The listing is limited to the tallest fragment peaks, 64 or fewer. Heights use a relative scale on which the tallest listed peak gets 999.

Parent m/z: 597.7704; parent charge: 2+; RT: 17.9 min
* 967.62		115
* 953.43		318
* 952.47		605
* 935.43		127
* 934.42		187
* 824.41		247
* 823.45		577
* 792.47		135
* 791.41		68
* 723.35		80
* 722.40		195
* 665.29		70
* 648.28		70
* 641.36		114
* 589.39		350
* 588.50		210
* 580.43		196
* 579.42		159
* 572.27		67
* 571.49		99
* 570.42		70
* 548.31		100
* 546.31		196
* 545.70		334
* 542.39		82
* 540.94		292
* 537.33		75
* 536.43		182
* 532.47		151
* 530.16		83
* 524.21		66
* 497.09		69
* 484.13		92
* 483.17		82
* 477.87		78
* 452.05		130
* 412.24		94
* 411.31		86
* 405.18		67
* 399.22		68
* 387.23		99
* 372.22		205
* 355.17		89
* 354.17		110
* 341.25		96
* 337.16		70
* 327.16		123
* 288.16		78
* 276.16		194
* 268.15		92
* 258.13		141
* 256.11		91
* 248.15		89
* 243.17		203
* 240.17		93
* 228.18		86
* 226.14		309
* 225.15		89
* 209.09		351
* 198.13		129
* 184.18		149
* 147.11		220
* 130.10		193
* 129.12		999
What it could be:
1) NKETGEMEEK (prob. 0.99)
Matched intensity: 53% | Bond coverage: 9 of 9 | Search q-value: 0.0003 | Taxon: Trypanosoma brucei | Residues the ladder does not order: none
Fragment ions: y1-H2O 129.12 | y8 952.47 | y7 823.45 | y8 isotope 953.43 | b2-NH3 226.14 | y9^2 540.94 | y7 isotope 824.41 | y1 147.11 | b3 372.22 | b2 243.17 | y6 722.40 | y2 276.16 | y8-H2O 934.42 | y4 536.43 | b6-H2O 641.36 | b3-H2O 354.17 | y3-H2O 387.23 | y7^2 412.24 | b2-H2O 225.15 | b5 530.16 | y6 isotope 723.35 | y4 isotope 537.33 | y5-NH3 648.28 | y5 665.29 | y3 405.18

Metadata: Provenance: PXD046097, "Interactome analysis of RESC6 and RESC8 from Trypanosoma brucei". Taxon: Trypanosoma brucei. Digestion enzyme: trypsin. Tandem mass spectra were obtained on Orbitrap Fusion Lumos by means of HCD fragmentation. Expect fragment mass errors of up to 0.5 m/z.